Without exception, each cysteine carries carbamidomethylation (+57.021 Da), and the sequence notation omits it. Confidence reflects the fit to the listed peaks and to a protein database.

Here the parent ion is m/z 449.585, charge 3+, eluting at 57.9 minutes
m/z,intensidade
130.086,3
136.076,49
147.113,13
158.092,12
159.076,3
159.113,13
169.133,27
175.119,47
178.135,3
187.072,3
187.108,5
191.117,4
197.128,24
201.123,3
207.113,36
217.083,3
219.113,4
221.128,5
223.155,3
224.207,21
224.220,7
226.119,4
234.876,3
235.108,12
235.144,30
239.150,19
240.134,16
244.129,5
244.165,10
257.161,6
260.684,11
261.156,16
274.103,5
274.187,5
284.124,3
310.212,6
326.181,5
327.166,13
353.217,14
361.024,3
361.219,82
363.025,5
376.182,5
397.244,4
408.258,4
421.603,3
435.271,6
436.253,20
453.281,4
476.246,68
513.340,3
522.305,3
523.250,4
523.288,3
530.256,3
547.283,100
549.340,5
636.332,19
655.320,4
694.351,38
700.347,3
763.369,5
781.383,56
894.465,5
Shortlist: {"QKPVISFADSVR": "99%"}
PTMs: none
Formula: C60H99N17O18
Calculated mass: 1345.7354 Da
Share of listed intensity explained: 70%
Bond coverage: 9 of 11
Species: Cajanus cajan
Neutral mass: 1345.733 Da
Order not shown by the fragments: Q1-K2, P3-V4
Ions assigned:
y5	547.283
y3	361.219
y4	476.246
y7	781.383
y1	175.119
y6	694.351
internal-SF-CO	207.113
internal-PV-CO	169.133
internal-PV	197.128
b8++	436.253
b2-H2O	239.150
b2-NH3	240.134
internal-SV-CO	159.113
internal-SF	235.108
y1-NH3	158.092
b2	257.161
internal-PVI	310.212
b4-H2O	435.271
internal-SV	187.108
y8	894.465
b5-NH3	549.340
y7-H2O	763.369
y2	274.187
internal-ADS	274.103
internal-PVIS	397.244
internal-FA-CO	191.117
internal-FA	219.113
b4	453.281
internal-AD-CO	159.076
y5-NH3	530.256
internal-IS	201.123
internal-AD	187.072

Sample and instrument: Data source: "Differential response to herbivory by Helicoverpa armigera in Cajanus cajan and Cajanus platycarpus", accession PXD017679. The sample was prepared from Cajanus cajan. Digestion of the proteins employed trypsin. The measurements were made on Q Exactive HF.